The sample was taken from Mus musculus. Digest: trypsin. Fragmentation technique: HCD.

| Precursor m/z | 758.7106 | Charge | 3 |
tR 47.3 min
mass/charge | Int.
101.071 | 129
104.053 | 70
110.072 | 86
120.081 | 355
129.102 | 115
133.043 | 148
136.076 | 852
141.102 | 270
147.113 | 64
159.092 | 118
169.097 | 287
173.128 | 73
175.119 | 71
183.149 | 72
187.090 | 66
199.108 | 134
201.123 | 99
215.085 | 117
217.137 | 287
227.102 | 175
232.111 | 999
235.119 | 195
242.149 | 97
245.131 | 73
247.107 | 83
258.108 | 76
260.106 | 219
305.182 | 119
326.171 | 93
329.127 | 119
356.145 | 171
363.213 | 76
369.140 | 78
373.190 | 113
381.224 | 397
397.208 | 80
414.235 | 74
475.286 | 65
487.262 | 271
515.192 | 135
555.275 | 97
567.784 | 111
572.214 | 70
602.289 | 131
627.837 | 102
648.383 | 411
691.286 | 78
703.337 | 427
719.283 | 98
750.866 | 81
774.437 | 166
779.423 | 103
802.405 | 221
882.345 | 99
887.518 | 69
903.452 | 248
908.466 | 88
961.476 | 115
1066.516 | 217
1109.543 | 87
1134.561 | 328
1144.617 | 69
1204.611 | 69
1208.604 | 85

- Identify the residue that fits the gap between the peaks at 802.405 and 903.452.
  Gap 101.047: threonine (T), residue mass 101.048.

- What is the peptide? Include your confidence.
  * APLDALGHNYGVYTVTDQSPR [near certain]

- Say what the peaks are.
  imm. Q at 101.07, imm. H at 110.07, imm. Y at 136.08, a2 at 141.10, b2 at 169.10, y1 at 175.12, int(ALG) at 242.15, int(PLD) at 326.17, b4 at 397.21, y4 at 487.26, b11++ at 555.28, y5 at 602.29, y6 at 703.34, y7 at 802.41, y8 at 903.45, y9 at 1066.52, b11 at 1109.54, b12 at 1208.60

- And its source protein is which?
  Cartilage intermediate layer protein 2 (Cilp2, D3Z7H8), residues 1056 to 1076.

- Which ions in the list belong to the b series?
  b2, b4, b11 and b12.

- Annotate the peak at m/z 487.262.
  Assignment for m/z 487.262: y4, i.e. the last 4 residues (QSPR), charge 1+.

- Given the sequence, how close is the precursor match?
  Error in ppm: +1.0 (calculated m/z 758.7098).